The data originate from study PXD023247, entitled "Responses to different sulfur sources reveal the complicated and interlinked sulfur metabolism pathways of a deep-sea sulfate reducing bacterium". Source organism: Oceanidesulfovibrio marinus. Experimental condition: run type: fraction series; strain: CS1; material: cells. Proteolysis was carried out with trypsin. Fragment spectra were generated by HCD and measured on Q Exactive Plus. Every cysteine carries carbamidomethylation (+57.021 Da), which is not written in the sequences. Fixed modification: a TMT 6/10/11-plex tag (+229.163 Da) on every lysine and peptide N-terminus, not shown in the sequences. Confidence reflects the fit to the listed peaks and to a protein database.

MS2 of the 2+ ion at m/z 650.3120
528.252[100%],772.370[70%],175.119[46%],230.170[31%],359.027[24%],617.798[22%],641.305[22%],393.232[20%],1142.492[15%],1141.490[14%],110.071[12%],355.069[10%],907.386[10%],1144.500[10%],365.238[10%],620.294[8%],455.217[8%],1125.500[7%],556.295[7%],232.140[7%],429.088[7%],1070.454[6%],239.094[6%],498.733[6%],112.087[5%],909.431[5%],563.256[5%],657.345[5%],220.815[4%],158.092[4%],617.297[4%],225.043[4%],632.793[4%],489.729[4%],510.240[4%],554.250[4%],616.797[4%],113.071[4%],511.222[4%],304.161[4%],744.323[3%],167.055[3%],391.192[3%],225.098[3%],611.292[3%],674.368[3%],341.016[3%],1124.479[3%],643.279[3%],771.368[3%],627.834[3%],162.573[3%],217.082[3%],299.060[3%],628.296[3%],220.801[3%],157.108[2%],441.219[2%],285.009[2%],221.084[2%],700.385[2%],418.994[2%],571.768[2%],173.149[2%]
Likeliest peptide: YYTDHSER
Reliability: secure
Intensity explained: 67% | Cleavages seen: 7 of 7 | Stretches of unproven order: none
Fragment assignments: 528.252: y4+, 772.370: b4+, 175.119: y1+, 230.170: intact tag, 641.305: prec-H2O++, 393.232: b1+, 110.071: imm(H), 907.386: y7+, 365.238: a1+, 455.217: b5++, 1125.500: b7+, 556.295: b2+, 498.733: b6++, 112.087: imm(R-NH3), 909.431: b5+, 563.256: b7++, 657.345: b3+, 158.092: y1-NH3+, 489.729: b6-H2O++, 510.240: y4-H2O+, 554.250: b7-H2O++, 511.222: y4-NH3+, 304.161: y2+, 744.323: y6+, 391.192: y3+, 225.098: internal-HS, 643.279: y5+, 217.082: internal-TD, 157.108: y1-H2O+